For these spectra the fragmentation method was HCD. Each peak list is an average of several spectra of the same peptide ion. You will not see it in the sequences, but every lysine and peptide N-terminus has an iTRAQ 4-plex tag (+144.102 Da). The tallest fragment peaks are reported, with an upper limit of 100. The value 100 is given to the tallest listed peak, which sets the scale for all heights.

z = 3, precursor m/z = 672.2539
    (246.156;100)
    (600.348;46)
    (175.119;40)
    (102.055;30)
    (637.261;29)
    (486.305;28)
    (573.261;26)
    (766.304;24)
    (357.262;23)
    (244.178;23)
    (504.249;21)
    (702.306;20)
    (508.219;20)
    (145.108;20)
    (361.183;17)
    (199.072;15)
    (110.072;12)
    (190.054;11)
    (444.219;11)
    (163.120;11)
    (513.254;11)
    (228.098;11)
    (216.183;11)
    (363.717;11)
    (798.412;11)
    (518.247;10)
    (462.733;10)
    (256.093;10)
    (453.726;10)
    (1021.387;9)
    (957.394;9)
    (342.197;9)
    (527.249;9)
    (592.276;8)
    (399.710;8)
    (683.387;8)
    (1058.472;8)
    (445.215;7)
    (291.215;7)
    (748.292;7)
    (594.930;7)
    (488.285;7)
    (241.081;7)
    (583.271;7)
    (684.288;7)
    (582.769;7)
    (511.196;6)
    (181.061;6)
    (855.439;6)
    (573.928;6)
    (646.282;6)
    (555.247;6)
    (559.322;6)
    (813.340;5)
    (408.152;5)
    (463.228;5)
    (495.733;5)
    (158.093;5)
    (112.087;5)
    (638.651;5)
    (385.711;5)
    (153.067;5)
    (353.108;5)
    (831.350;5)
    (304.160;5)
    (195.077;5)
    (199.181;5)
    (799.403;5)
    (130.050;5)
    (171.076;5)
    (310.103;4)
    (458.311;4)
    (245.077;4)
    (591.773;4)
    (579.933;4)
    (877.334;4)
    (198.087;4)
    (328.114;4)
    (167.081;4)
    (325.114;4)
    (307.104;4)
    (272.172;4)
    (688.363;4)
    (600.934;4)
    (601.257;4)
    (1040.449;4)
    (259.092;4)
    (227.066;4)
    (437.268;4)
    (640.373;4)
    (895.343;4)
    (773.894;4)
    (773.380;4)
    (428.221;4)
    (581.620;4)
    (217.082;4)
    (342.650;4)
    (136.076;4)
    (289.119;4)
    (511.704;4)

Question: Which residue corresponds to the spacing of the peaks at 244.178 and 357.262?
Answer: The interval measures 113.084 and matches leucine or isoleucine (L/I), residue mass 113.084.

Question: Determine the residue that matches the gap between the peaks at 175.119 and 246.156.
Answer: gap=71.037; residue=alanine (A); residue mass=71.037

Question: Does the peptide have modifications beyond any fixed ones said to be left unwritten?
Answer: Yes, this peptide has phosphorylation on T5, phosphorylation on S8 and oxidation on M12.

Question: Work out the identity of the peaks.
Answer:
- y1 +R, 175.12
- y2 +A, 246.16
- y3 +D, 361.18
- y4 +M(ox), 508.22
- y5 +E, 637.26
- y6 +E, 766.30
- y7 +E, 895.34
- b1 +V, 244.18
- b2 +I, 357.26
- b3 +E, 486.31
- b4 +N, 600.35
- y1-17, 158.09
- y4-64, 444.22
- y5-64, 573.26
- y6-64, 702.31
- y6-18, 748.29
- y7-64, 831.35
- y7-18, 877.33
- y9-98, 1021.39
- y9-98^2, 511.20
- b5-98, 683.39
- b6-98, 798.41
- b7-98, 855.44
- a1, 216.18
- a3, 458.31
- internal EE-18, 241.08
- internal EE, 259.09
- Imm-E, 102.06
- Imm-R-17, 112.09
- whole tag, 145.11
- y9-98^2 M+1, 511.70
- b6-98 M+1, 799.40

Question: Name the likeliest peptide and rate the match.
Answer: VIENT(ph)DGS(ph)EEEM(ox)DAR
Chance of being right: 99%
Other candidates: n/a

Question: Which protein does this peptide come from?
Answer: Myosin-11 (Myh11, O08638), residues 1947 to 1961.

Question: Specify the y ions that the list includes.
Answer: y1, y2, y3, y4, y5, y6 and y7.

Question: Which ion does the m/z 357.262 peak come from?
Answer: m/z: 357.262 | Ion: b2 | Description: the first 2 residues (VI), charge 1+